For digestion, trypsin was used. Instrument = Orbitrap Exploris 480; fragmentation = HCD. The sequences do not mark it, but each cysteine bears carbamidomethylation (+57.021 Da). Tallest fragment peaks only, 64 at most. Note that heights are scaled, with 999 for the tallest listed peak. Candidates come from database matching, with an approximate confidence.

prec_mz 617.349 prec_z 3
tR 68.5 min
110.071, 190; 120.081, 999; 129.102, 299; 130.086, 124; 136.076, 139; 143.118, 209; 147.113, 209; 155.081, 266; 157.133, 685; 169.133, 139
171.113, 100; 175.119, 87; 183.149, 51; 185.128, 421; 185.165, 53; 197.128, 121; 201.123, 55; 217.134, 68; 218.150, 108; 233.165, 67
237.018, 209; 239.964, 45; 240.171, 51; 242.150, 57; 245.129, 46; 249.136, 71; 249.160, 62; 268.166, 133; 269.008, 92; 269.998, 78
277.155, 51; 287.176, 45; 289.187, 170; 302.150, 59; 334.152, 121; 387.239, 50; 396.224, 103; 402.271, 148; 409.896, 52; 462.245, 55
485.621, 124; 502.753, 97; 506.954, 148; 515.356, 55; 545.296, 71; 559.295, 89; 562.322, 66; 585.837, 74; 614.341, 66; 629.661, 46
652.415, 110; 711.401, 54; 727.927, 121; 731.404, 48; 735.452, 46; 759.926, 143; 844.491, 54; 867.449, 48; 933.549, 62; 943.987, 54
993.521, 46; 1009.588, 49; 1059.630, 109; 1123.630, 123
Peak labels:
mz,ion
147.11,y1
218.15,y2
289.19,y3
402.27,y4
515.36,y5
652.42,y6
1009.59,y9
1123.63,y11
562.32,y11++
711.40,y14++
759.93,y15++
506.95,y15+++
185.13,b2
129.10,y1-H2O
130.09,y1-NH3
201.12,y2-NH3
735.45,y7-CH4SO
1059.63,y11-CH4SO
727.93,y15-CH4SO++
157.13,a2
143.12,GI-CO internal
155.08,PG internal
171.11,GI internal
217.13,FP-CO internal
242.15,IQ internal
245.13,FP internal
268.17,PGI internal
302.15,FPG internal
396.22,PGIQ internal
110.07,imm(H)
120.08,imm(F)
Candidate peptides:
1. AIFPGIQGGPLM[Oxidation]HIIAAK (high)
Formula: C86H140N22O21S; Monoisotopic mass: 1849.0284 Da; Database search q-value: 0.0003; Observed mass: 1849.025 Da; Order not fixed by the main ion series: A1-I2, G5-Q7, P10-M12